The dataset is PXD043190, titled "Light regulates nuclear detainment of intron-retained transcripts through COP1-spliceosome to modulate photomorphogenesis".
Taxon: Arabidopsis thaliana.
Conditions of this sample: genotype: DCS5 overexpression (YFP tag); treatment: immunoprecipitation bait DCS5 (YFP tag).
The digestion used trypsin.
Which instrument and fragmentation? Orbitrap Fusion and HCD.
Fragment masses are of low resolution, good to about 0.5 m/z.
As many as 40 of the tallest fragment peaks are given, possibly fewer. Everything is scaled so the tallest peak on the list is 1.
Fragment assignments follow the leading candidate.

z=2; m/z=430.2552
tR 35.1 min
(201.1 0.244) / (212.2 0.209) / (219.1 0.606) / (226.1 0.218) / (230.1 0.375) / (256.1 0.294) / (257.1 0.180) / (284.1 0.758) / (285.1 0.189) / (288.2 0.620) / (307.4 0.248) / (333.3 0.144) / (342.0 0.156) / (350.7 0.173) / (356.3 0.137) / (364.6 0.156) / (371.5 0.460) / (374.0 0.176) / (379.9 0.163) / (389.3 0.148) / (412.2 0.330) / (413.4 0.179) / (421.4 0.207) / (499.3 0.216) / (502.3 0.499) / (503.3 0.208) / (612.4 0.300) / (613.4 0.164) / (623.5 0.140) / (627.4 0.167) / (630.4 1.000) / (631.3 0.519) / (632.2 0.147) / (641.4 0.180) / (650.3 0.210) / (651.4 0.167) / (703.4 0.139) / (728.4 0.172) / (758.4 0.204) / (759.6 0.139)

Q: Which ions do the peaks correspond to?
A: 219.1 y2, 502.3 y4, 630.4 y5, 758.4 y6, 379.9 y6 2+, 230.1 b2, 641.4 b5, 728.4 b6, 201.1 y2-H2O, 612.4 y5-H2O, 212.2 b2-H2O, 421.4 precursor-H2O 2+, 503.3 y4 isotope, 631.3 y5 isotope

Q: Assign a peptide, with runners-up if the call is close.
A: TKKPWSL
Confidence: very high, 98%

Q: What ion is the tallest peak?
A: What appears at m/z 630.4 is y5, namely the last 5 residues (KPWSL), charge 1+.

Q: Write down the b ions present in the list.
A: b2, b5 and b6.

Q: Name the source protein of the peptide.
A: Fructose-bisphosphate aldolase 6, cytosolic (FBA6, Q9SJQ9), residues 286 to 292; the same sequence is also encoded elsewhere (other genes: 3).

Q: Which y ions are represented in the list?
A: y2, y4, y5 and y6.